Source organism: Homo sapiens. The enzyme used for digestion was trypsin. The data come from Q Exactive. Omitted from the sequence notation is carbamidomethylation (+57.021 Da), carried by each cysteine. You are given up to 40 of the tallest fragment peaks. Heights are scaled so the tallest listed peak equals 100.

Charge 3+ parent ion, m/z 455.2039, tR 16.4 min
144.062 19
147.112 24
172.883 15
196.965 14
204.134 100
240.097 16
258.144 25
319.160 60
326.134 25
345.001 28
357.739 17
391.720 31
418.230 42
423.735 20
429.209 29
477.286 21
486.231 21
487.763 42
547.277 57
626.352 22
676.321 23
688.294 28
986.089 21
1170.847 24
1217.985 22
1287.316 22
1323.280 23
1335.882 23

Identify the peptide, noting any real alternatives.
KGAGDGSDEEVDGK
Conf.: 0.99

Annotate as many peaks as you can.
147.11	y1+
204.13	y2+
319.16	y3+
418.23	y4+
429.21	b5+
486.23	b6+
547.28	y5+
676.32	y6+
688.29	b8+

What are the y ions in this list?
y1, y2, y3, y4, y5 and y6.

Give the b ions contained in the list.
b5, b6 and b8.

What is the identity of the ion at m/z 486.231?
Peak at m/z 486.231, assigned b6+: the first 6 residues (KGAGDG), charge 1+.

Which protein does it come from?
Myosin-9 (MYH9, P35579), residues 1937 to 1950.